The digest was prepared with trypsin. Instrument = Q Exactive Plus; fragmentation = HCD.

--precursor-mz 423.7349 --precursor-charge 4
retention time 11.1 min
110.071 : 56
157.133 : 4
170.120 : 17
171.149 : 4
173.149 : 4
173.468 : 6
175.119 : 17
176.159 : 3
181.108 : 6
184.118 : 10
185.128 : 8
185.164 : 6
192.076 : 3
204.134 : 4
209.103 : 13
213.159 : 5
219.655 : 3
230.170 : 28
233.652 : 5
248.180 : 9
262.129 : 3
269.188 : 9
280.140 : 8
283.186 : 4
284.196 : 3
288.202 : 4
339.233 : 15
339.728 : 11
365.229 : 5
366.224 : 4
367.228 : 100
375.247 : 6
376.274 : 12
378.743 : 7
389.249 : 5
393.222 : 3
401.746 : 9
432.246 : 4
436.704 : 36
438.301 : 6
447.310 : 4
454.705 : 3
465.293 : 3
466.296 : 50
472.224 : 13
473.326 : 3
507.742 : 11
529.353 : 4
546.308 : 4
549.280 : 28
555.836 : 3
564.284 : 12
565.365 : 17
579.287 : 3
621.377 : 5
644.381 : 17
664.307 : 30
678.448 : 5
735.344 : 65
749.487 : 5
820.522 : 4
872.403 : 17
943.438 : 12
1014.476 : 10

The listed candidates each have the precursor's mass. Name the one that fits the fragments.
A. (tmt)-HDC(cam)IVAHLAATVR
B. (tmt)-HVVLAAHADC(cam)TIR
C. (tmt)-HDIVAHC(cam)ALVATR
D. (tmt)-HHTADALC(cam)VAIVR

B. In terms of matched b and y ions, the counts are 3 for A, 24 for B, 3 for C and 3 for D.

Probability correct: 99%
What each peak is: b1 at 367.228, y6 at 735.344, imm H at 110.071, b2 at 466.296, y7²⁺ at 436.704, y5 at 664.307, y4 at 549.280, tag ion at 230.170, y1 at 175.119, y7 at 872.403, b3 at 565.365, a1 at 339.233, int AH at 209.103, y8²⁺ at 472.224, y10²⁺ at 564.284, y8 at 943.438, b4²⁺ at 339.728, y9²⁺ at 507.742, b1²⁺ at 184.118, y9 at 1014.476, int AAH at 280.140, int LA at 185.128, b5²⁺ at 375.247, int AH-CO at 181.108, int VL-CO at 185.164, a2 at 438.301, int VL at 213.159, y3 at 389.249, b4 at 678.448, b5 at 749.487, b2²⁺ at 233.652, int LA-CO at 157.133, b3²⁺ at 283.186, y2 at 288.202, b6 at 820.522, int LAAH at 393.222, int VLA at 284.196